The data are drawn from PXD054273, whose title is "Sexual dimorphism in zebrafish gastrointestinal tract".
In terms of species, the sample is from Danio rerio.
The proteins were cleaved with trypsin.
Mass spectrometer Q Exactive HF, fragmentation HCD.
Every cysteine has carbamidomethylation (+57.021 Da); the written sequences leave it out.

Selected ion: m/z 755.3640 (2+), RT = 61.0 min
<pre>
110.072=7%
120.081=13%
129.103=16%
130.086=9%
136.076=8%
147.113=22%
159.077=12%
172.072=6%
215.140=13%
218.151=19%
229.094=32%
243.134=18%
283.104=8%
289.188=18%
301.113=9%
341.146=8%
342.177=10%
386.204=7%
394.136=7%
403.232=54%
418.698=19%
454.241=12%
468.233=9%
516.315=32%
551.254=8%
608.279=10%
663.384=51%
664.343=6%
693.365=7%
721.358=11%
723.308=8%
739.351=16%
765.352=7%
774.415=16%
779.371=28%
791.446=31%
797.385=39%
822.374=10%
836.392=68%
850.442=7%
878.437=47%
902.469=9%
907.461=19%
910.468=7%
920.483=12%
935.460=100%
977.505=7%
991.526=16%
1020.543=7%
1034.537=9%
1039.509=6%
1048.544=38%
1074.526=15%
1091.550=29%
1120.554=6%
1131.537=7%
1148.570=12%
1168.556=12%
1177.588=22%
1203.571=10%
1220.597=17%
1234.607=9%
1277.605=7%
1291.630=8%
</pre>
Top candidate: NNIEEIPQDYFK
Conf.: 0.99
Other candidates: none in contention
Theoretical neutral mass: 1508.7147 Da; Precursor error: -0.8 ppm; Cleavages seen: 6 of 11; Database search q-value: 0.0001; Protein's organism: Danio rerio; Precursor neutral mass: 1508.713 Da
Ions assigned: {"147.113": "y1", "797.385": "y6", "910.468": "y7", "1039.509": "y8", "1168.556": "y9", "229.094": "b2", "342.177": "b3", "129.103": "y1-H2O", "130.086": "y1-NH3", "779.371": "y6-H2O", "120.081": "imm F", "136.076": "imm Y"}